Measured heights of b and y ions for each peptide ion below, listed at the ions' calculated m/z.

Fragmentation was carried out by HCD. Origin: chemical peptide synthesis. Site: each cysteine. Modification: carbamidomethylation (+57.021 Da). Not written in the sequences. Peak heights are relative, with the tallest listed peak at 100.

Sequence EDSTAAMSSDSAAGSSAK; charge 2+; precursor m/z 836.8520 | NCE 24
147.1128,11 [y1]; 218.1499,10 [y2]; 305.1819,24 [y3]
392.2140,9 [y4]; 449.2354,52 [y5]; 504.1936,6 [b5]
520.2725,31 [y6]; 575.2308,13 [b6]; 591.3097,22 [y7]
678.3417,16 [y8]; 706.2712,23 [b7]; 793.3687,31 [y9]
880.4007,61 [y10]; 967.4327,100 [y11]; 1098.4731,27 [y12]
1169.5103,16 [y13]; 1224.4685,10 [b13]

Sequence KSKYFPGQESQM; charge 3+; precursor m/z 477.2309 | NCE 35
150.0583,100 [y1]; 216.1343,8 [b2]; 254.1499,1 [b4++]
278.1169,2 [y2]; 327.6841,5 [b5++]; 344.2292,6 [b3]
365.1489,1 [y3]; 376.2105,3 [b6++]; 404.7213,11 [b7++]
468.7505,23 [b8++]; 507.2926,4 [b4]; 533.2719,21 [b9++]
576.7878,13 [b10++]; 640.8171,2 [b11++]; 654.3610,19 [b5]
751.4138,2 [b6]; 776.3243,1 [y7]; 808.4352,4 [b7]
936.4938,5 [b8]; 1065.5364,2 [b9]; 1152.5684,1 [b10]

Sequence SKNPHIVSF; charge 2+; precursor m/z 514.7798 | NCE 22
166.0863,23 [y1]; 216.1343,47 [b2]; 253.1183,100 [y2]
282.6481,1 [b5++]; 330.1772,18 [b3]; 339.1901,10 [b6++]
352.1867,23 [y3]; 388.7243,48 [b7++]; 427.2299,2 [b4]
432.2403,70 [b8++]; 465.2708,9 [y4]; 471.2638,8 [y8++]
564.2889,21 [b5]; 602.3297,21 [y5]; 677.3729,43 [b6]
699.3824,35 [y6]; 776.4413,81 [b7]; 813.4254,50 [y7]
863.4734,11 [b8]

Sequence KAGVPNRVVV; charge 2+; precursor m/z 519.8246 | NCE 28
118.0863,1 [y1]; 200.1394,8 [b2]; 217.1547,2 [y2]
257.1608,2 [b3]; 342.2136,2 [y6++]; 356.2292,28 [b4]
362.2166,2 [b7++]; 411.7509,7 [b8++]; 453.2820,2 [b5]
461.2851,27 [b9++]; 472.3242,1 [y4]; 586.3671,1 [y5]
683.4199,100 [y6]; 723.4260,1 [b7]; 782.4883,3 [y7]
822.4944,2 [b8]; 839.5098,33 [y8]; 910.5469,36 [y9]
921.5629,2 [b9]

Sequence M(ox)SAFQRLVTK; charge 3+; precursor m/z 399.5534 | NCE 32
147.1128,78 [y1]; 235.0747,9 [b2]; 248.1605,61 [y2]
306.1118,2 [b3]; 308.7107,15 [y5++]; 347.2289,9 [y3]
369.1736,3 [b6++]; 372.7400,51 [y6++]; 446.2742,100 [y7++]
460.3130,5 [y4]; 481.7927,37 [y8++]; 525.3087,19 [y9++]
616.4141,21 [y5]; 744.4727,18 [y6]; 891.5411,6 [y7]

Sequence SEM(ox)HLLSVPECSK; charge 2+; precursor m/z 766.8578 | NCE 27
147.1128,2 [y1]; 217.0819,1 [b2]; 234.1448,9 [y2]
364.1173,5 [b3]; 394.1755,13 [y3]; 501.1762,18 [b4]
523.2181,3 [y4]; 585.3028,16 [y10++]; 614.2603,39 [b5]
620.2708,100 [y5]; 658.8205,30 [y11++]; 719.3392,15 [y6]
723.3418,2 [y12++]; 727.3444,29 [b6]; 806.3713,40 [y7]
814.3763,8 [b7]; 913.4448,21 [b8]; 919.4553,51 [y8]
1032.5394,25 [y9]; 1139.5402,5 [b10]; 1169.5983,12 [y10]
1299.5708,1 [b11]

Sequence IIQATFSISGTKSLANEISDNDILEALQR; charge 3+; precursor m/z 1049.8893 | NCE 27
175.1190,21 [y1]; 227.1754,36 [b2]; 303.1775,31 [y2]
355.2340,59 [b3]; 416.2616,29 [y3]; 426.2711,28 [b4]
487.2987,53 [y4]; 527.3188,20 [b5]; 616.3413,48 [y5]
637.3228,3 [y11++]; 667.8694,3 [b13++]; 674.3872,12 [b6]
693.8648,4 [y12++]; 724.4114,2 [b14++]; 729.4254,63 [y6]
761.4192,11 [b7]; 816.9514,9 [b16++]; 842.5094,28 [y7]
850.9261,4 [y15++]; 874.5033,6 [b8]; 881.4727,33 [b17++]
938.0148,5 [b18++]; 957.5364,20 [y8]; 961.5353,6 [b9]
1015.0317,5 [y18++]; 1065.5555,3 [y19++]; 1071.5793,25 [y9]
1094.0662,10 [y20++]; 1119.6045,3 [b11]; 1137.5823,23 [y21++]
1153.5791,4 [b22++]; 1186.6062,29 [y10]; 1194.1243,9 [y22++]
1237.6403,20 [y23++]; 1273.6383,100 [y11]; 1311.1744,14 [y24++]
1334.7314,6 [b13]; 1386.7223,23 [y12]; 1397.2169,11 [y26++]
1447.8156,6 [b14]; 1461.2462,4 [y27++]; 1515.7649,7 [y13]
1517.7882,4 [y28++]; 1629.8079,6 [y14]; 1700.8450,4 [y15]
1761.9381,4 [b17]

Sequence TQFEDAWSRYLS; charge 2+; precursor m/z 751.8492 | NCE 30
106.0499,1 [y1]; 219.1339,3 [y2]; 230.1135,100 [b2]
377.1819,15 [b3]; 382.1973,1 [y3]; 506.2245,3 [b4]
538.2984,8 [y4]; 561.2542,12 [b9++]; 621.2515,2 [b5]
625.3304,25 [y5]; 642.7858,3 [b10++]; 811.4097,29 [y6]
882.4468,28 [y7]; 997.4738,32 [y8]; 1121.5011,7 [b9]
1126.5164,33 [y9]; 1273.5848,75 [y10]; 1284.5643,5 [b10]

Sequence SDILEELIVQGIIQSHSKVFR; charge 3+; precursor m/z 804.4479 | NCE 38
175.1190,45 [y1]; 203.0663,44 [b2]; 316.1503,100 [b3]
322.1874,21 [y2]; 421.2558,13 [y3]; 429.2344,19 [b4]
494.7698,9 [y8++]; 551.3118,21 [y9++]; 558.2770,18 [b5]
636.3646,62 [y11++]; 636.3828,62 [y5]; 687.3196,26 [b6]
700.3939,34 [y12++]; 749.9281,50 [y13++]; 773.4417,26 [y6]
800.4036,9 [b7]; 806.4701,15 [y14++]; 860.4737,56 [y7]
863.0121,20 [y15++]; 927.5334,23 [y16++]; 988.5323,49 [y8]
992.0547,12 [y17++]; 1048.5968,9 [y18++]; 1101.6163,80 [y9]
1271.7219,87 [y11]; 1399.7805,63 [y12]; 1498.8489,32 [y13]

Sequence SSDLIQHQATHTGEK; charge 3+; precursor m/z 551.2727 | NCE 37
147.1128,34 [y1]; 175.0713,74 [b2]; 276.1554,9 [y2]
286.1454,3 [y5++]; 290.0983,100 [b3]; 333.1768,45 [y3]
403.1823,22 [b4]; 434.2245,77 [y4]; 504.7465,83 [y9++]
516.2664,2 [b5]; 568.7758,15 [y10++]; 571.2834,45 [y5]
625.3178,46 [y11++]; 672.3311,41 [y6]; 681.8599,29 [y12++]
739.3734,43 [y13++]; 743.3682,92 [y7]; 753.3526,3 [b14++]
782.8893,24 [y14++]; 871.4268,73 [y8]; 1008.4857,95 [y9]
1136.5443,15 [y10]; 1249.6284,4 [y11]

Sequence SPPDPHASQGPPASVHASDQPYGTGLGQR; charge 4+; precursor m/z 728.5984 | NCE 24
175.1190,1 [y1]; 185.0921,38 [b2]; 265.6559,1 [y5++]
282.1448,1 [b3]; 303.1775,1 [y2]; 316.1454,1 [b6++]
316.1797,2 [y6++]; 344.6905,1 [y7++]; 351.6639,1 [b7++]
360.1990,7 [y3]; 395.1799,1 [b8++]; 397.1718,12 [b4]
459.2092,2 [b9++]; 473.2831,3 [y4]; 474.7485,23 [y9++]
487.7200,5 [b10++]; 496.2393,1 [y14+++]; 521.5831,1 [b16+++]
530.3045,13 [y5]; 536.2463,5 [b11++]; 538.7778,1 [y10++]
545.2621,1 [b17+++]; 574.2728,1 [b18+++]; 612.6151,2 [b19+++]
620.2913,1 [b13++]; 631.2834,1 [b6]; 631.3522,8 [y6]
646.6536,6 [y19+++]; 655.3013,15 [b20+++]; 665.6608,1 [y20+++]
675.3259,1 [y13++]; 687.6522,3 [b21+++]; 688.3737,40 [y7]
713.3415,1 [b15++]; 737.3577,1 [y22+++]; 742.0067,1 [b22+++]
743.8553,3 [y14++]; 761.0138,1 [b23+++]; 781.8710,1 [b16++]
789.3526,2 [b8]; 793.3895,1 [y15++]; 794.6964,1 [b24+++]
806.7230,2 [y24+++]; 813.7035,1 [b25+++]; 817.3895,2 [b17++]
836.9055,2 [y16++]; 839.0739,54 [y25+++]; 851.4370,9 [y8]
872.4241,2 [y17++]; 877.4163,3 [y26+++]; 909.7672,100 [y27+++]
917.4112,2 [b9]; 918.4190,5 [b19++]; 920.9504,15 [y18++]
942.1181,1 [y28+++]; 948.4897,16 [y9]; 969.4769,8 [y19++]
974.4326,8 [b10]; 982.4483,37 [b20++]; 997.9875,7 [y20++]
1062.0168,1 [y21++]; 1071.4854,1 [b11]; 1076.5483,4 [y10]
1105.5328,3 [y22++]; 1112.5063,1 [b22++]; 1141.0514,3 [y23++]
1191.5753,1 [y11]; 1220.0516,1 [b25++]; 1278.6073,3 [y12]
1349.6444,2 [y13]; 1486.7034,1 [y14]

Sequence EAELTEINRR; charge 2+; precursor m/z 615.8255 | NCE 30
175.1190,41 [y1]; 201.0870,27 [b2]; 330.1296,45 [b3]
331.2201,3 [y2]; 344.1985,2 [y5++]; 394.7223,10 [y6++]
443.2137,3 [b4]; 445.2630,6 [y3]; 451.2643,78 [y7++]
515.7856,29 [y8++]; 544.2613,5 [b5]; 551.3042,100 [y9++]
558.3470,18 [y4]; 673.3039,5 [b6]; 687.3896,7 [y5]
788.4373,18 [y6]; 901.5214,6 [y7]; 1030.5640,3 [y8]
1056.5320,20 [b9]

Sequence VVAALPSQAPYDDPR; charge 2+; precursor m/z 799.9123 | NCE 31
175.1190,2 [y1]; 199.1441,9 [b2]; 270.1812,22 [b3]
272.1717,71 [y2]; 341.2183,34 [b4]; 387.1987,4 [y3]
454.3024,9 [b5]; 573.2647,10 [y10++]; 629.8068,2 [y11++]
762.3417,13 [y6]; 833.3788,8 [y7]; 837.4828,2 [b9]
961.4374,1 [y8]; 1048.4694,6 [y9]; 1145.5222,100 [y10]
1258.6062,7 [y11]; 1329.6433,2 [y12]; 1400.6804,4 [y13]

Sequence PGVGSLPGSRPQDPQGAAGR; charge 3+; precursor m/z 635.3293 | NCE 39
155.0815,61 [b2]; 175.1190,27 [y1]; 232.1404,3 [y2]
254.1499,9 [b3]; 303.1775,4 [y3]; 311.1714,6 [b4]
398.2034,9 [b5]; 431.2361,5 [y5]; 648.8238,3 [y13++]
656.3475,100 [y7]; 697.3502,36 [y14++]; 753.8922,6 [y15++]
797.4083,5 [y16++]; 825.9189,16 [y17++]; 875.4532,8 [y18++]
903.9639,13 [y19++]; 996.4857,14 [y10]; 1152.5868,5 [y11]